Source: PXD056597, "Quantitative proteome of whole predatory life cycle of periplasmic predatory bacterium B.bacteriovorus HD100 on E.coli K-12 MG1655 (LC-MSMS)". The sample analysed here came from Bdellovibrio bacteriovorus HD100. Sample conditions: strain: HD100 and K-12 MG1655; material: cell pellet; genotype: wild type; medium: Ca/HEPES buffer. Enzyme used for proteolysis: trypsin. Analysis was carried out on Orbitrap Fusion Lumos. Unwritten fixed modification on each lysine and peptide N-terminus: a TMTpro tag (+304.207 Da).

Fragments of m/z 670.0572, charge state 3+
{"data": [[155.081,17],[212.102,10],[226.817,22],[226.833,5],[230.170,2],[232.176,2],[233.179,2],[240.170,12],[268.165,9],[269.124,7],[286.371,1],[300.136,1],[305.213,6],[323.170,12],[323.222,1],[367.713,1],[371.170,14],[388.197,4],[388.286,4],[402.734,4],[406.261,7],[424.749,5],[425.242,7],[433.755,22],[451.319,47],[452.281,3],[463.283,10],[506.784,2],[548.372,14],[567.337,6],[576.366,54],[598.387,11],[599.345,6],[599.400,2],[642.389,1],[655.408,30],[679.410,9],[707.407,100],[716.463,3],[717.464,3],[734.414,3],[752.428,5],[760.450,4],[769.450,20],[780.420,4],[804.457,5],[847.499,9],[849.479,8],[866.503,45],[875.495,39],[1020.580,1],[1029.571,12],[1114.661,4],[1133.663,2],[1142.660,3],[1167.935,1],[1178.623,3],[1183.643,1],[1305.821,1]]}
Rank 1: TGLMPAPGLPNGFK (confidence 99%)
Formula: C80[13C]14H152N18[15N]4O23S | Intensity explained: 82% | Cleavages seen: 12 of 13 | Protein: Tol-Pal system protein TolB (tolB, Q6MRB2) | Position in protein: 94-107 | Taxon: Bdellovibrio bacteriovorus | Residues the ladder does not order: P7-G8
Fragment ions:
155.081 internal PG
212.102 internal PN
268.165 internal PGL
269.124 internal PNG
300.136 internal MPA
305.213 tag ion
323.170 internal PAPG
406.261 b1
425.242 y5-NH3^2
433.755 y5^2
451.319 y1
463.283 b2
548.372 a3
567.337 y8^2
576.366 b3
598.387 y2
655.408 y3
679.410 a4
707.407 b4
752.428 y4-NH3
769.450 y4
804.457 b5
847.499 a6
849.479 y5-NH3
866.503 y5
875.495 b6
1029.571 b8
1114.661 a9
1133.663 y8
1142.660 b9